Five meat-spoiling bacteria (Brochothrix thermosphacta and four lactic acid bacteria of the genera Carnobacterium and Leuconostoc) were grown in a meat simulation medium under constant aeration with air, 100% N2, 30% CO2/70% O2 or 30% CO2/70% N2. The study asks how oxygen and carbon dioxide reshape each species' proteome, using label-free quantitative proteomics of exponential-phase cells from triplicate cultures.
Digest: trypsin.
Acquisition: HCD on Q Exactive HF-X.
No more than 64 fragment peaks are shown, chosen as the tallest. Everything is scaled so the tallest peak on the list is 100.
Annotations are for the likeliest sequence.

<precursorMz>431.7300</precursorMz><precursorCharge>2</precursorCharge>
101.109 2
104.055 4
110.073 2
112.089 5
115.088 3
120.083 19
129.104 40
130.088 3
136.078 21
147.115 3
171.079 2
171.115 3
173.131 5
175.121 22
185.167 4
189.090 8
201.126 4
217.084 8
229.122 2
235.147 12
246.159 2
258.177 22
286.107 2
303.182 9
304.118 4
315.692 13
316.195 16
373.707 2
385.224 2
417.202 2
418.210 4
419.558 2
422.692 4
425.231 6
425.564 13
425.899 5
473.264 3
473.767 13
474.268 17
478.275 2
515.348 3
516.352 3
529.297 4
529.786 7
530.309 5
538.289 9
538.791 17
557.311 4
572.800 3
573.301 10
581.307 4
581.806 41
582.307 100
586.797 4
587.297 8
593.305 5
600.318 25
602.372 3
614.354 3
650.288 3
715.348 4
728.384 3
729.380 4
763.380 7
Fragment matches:
175.121 y1
385.224 y3
600.318 y5
763.380 y6
582.307 y5-H2O
573.301 b5-H2O
235.147 a2
136.078 imm Y
Candidates, best first:
1) VYSQLD[Dehydrated]R [65%]
2) VYS[Dehydrated]QLDR [20%]
Too few site-determining ions to place the modification firmly.
Observed mass: 861.445 Da